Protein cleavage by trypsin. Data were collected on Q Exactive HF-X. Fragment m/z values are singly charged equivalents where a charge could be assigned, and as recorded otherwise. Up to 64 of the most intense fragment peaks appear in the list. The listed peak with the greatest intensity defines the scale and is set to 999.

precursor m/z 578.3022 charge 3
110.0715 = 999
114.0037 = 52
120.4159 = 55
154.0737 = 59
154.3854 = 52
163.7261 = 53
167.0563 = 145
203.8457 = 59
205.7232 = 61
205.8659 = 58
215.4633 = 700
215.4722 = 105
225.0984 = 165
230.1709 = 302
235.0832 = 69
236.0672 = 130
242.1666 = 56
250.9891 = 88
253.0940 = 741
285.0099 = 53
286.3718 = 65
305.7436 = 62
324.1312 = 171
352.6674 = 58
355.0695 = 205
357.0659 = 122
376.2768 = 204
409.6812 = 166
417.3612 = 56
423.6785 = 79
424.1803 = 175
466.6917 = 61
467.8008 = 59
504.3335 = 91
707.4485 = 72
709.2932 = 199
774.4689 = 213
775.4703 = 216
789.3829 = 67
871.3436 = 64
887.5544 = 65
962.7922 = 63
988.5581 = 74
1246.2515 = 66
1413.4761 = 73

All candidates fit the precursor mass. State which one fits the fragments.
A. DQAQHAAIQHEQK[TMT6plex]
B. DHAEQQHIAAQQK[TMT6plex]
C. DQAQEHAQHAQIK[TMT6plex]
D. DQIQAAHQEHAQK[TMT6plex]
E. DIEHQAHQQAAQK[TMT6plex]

Final answer: B, DHAEQQHIAAQQK[TMT6plex]. Matched b and y ions per candidate: 2 for A, 8 for B, 2 for C, 2 for D and 3 for E.

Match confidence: high, 99%
Marked peaks: 110.0715 [H immonium], 225.0984 [a2], 230.1709 [tag ion], 235.0832 [b2-H2O], 253.0940 [b2], 324.1312 [b3], 376.2768 [y1], 423.6785 [b7²⁺], 504.3335 [y2], 709.2932 [b6], 774.4689 [y5], 887.5544 [y6]